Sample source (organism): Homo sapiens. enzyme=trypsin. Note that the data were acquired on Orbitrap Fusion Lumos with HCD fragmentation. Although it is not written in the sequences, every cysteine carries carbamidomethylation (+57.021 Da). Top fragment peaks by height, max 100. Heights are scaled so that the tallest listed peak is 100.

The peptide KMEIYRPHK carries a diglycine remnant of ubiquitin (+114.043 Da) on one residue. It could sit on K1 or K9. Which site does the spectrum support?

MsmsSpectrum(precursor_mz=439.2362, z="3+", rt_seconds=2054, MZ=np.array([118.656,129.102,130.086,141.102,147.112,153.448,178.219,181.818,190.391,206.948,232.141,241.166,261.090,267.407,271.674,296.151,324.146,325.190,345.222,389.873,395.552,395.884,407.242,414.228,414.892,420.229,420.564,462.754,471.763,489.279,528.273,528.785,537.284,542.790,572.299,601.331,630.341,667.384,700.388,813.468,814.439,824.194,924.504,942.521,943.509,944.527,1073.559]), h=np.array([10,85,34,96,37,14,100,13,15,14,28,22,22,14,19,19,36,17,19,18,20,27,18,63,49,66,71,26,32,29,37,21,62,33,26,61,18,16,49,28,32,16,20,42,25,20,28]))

Fits K1, not K9: y8^2 at 537.284, y5 at 700.388 and y7 at 942.521. The answer is K1, corresponding to K[GG]MEIYRPHK.

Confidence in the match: secure
Labelled peaks: y1 (147.112) | y5 (700.388) | y6 (813.468) | y6^2 (407.242) | y7 (942.521) | y7^2 (471.763) | y8 (1073.559) | y8^2 (537.284) | y1-H2O (129.102) | y1-NH3 (130.086) | y7-H2O (924.504) | y7-H2O^2 (462.754) | y8-H2O^2 (528.273)